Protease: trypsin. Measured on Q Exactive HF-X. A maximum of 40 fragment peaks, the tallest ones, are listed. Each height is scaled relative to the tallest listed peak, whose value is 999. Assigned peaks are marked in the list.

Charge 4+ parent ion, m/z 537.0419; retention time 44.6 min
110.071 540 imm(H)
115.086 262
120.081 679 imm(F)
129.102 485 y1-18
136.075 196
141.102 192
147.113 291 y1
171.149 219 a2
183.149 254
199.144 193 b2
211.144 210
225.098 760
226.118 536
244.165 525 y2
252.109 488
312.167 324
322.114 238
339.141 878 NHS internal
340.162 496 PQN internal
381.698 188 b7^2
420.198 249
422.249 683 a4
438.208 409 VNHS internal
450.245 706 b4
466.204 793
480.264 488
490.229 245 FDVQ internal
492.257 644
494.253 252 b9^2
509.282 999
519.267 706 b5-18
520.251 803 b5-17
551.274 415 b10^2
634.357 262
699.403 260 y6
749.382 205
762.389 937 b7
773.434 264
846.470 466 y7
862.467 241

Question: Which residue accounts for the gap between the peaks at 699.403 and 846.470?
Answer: It works out to 147.067, which fits phenylalanine (F) (residue mass 147.068).

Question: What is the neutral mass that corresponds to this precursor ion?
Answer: It comes to 2144.138 Da, via (m/z − 1.00728) × 4.

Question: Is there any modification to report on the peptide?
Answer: No modifications to list.

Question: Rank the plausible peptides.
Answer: {"VVNHSPQPQNVVFDVQIPK": 0.99}

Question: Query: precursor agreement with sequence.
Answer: A theoretical m/z of 537.0417 puts the error at +0.3 ppm.

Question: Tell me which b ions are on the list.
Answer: b2, b4, b7, b9 and b10.

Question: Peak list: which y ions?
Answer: y1, y2, y6 and y7.

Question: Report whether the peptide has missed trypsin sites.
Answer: Zero missed sites.